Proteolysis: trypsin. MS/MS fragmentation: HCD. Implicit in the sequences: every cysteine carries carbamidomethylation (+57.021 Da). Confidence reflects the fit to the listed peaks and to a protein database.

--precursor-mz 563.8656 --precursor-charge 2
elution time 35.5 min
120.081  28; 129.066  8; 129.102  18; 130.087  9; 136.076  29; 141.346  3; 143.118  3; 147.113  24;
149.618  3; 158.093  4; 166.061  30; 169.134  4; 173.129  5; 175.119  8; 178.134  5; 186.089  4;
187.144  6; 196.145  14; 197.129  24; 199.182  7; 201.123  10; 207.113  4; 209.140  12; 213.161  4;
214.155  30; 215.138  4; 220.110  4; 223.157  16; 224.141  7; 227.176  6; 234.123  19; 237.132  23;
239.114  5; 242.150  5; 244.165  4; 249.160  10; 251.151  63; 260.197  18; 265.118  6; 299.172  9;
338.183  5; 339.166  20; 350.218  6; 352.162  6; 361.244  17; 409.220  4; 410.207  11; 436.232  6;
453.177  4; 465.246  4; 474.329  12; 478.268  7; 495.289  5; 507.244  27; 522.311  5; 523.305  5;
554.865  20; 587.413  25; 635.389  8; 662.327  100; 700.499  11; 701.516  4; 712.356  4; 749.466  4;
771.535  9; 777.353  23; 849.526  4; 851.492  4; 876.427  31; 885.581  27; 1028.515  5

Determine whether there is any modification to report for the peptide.
No, none.

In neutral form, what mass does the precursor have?
In daltons, 1125.717, from (m/z − 1.00728) × 2.

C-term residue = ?
K, lysine.

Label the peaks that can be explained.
{"y1 +K": 147.113, "y2 +L": 260.197, "y3 +T": 361.244, "y4 +I": 474.329, "y5 +I": 587.413, "y6 +I": 700.499, "y7 +A": 771.535, "y8 +N": 885.581, "b2 +QI": 242.150, "y1-18": 129.102, "y1-17": 130.087, "b2-18": 224.141, "b3-18": 338.183, "b3-17": 339.166, "b4-18": 409.220, "b4-17": 410.207, "b6-18": 635.389, "b8-18": 849.526, "a2": 214.155, "parent-18^2": 554.865, "internal INA": 299.172}

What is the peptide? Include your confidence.
QINAIIITLK
Conf.: almost certain, 99%

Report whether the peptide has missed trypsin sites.
Missed sites: 0.

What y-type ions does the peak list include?
y1, y2, y3, y4, y5, y6, y7 and y8.